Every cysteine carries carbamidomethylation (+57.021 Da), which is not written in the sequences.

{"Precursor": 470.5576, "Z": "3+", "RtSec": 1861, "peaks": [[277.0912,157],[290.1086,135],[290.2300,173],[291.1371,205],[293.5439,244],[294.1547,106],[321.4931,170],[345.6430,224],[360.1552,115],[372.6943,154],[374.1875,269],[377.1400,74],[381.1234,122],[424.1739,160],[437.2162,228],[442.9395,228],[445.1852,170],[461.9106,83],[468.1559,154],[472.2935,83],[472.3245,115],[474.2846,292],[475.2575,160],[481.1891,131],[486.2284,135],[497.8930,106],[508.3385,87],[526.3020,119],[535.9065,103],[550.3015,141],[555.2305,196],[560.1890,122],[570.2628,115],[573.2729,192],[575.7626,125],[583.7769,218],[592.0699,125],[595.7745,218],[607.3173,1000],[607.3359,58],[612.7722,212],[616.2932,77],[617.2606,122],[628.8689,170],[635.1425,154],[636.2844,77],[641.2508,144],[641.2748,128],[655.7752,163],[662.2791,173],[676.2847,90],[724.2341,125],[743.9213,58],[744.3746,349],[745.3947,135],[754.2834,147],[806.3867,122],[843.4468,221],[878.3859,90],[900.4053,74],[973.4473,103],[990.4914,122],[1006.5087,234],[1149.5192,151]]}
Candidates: {"VSGCYVHGLFDR": 0.99}
Elemental formula: C62H92N18O18S; Calculated mass: 1408.6558 Da; Share of listed intensity explained: 30%; Backbone bonds with an ion: 7 of 11; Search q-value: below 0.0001; Source protein: Cobyric acid synthase (cobQ, A0A258DB77); Observed mass: 1408.651 Da
Fragment matches: int VHG (294.1547); y6^2+ (372.6943); int GCY (381.1234); y3 (437.2162); int SGCY (468.1559); y4 (550.3015); y9^2+ (583.7769); y5 (607.3173); y6 (744.3746); y7 (843.4468); b9 (973.4473); y8 (1006.5087); y9-17 (1149.5192)

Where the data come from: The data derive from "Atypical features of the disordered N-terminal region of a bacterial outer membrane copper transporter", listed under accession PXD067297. Source organism: Caulobacter vibrioides NA1000. Recorded for this sample: strain: NA1000; medium: PYE. Protease used: trypsin. Data acquired on timsTOF Pro.